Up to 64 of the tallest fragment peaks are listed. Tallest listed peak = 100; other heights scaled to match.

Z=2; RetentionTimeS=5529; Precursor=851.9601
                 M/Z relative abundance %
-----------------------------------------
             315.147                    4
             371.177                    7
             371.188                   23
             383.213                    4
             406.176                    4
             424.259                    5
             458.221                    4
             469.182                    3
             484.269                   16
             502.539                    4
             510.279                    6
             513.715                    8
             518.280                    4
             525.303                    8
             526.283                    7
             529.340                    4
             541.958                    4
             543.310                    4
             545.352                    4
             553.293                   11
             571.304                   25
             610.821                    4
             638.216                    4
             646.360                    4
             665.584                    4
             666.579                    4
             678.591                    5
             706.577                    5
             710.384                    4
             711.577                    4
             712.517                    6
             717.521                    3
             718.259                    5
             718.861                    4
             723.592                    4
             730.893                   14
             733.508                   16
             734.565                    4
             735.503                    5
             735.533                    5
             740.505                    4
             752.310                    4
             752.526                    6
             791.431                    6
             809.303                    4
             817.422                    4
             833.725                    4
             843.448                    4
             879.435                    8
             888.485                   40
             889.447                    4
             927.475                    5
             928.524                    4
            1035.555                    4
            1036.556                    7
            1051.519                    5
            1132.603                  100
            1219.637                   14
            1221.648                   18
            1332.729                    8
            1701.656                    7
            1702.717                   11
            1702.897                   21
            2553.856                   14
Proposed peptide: LEQISPFPFDLIQR
P(correct): 99%
PTMs: none
Elemental formula: C80H123N19O22
Theoretical neutral mass: 1701.9090 Da
Mass error: -2.0 ppm
Intensity explained: 53%
Species: Bos taurus
Stretches of unproven order: L1-E2, F9-D10, L11-R14
Marked peaks:
b3	371.188
int. EQIS	458.221
b4	484.269
y8++	518.280
y4	529.340
a5	543.310
b5-H2O	553.293
b5	571.304
y12++	730.893
y6	791.431
precursor-NH3++	843.448
y7	888.485
y8	1035.555
y9	1132.603
y10	1219.637
y11	1332.729
precursor	1702.897

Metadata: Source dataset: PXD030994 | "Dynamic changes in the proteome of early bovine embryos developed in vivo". The origin of the sample is Bos taurus. Experimental condition: strain: Holstein (donor dams); material: pooled embryos; setting: developed in vivo; time: blastocyst. Cleaved with trypsin. The data come from timsTOF Pro.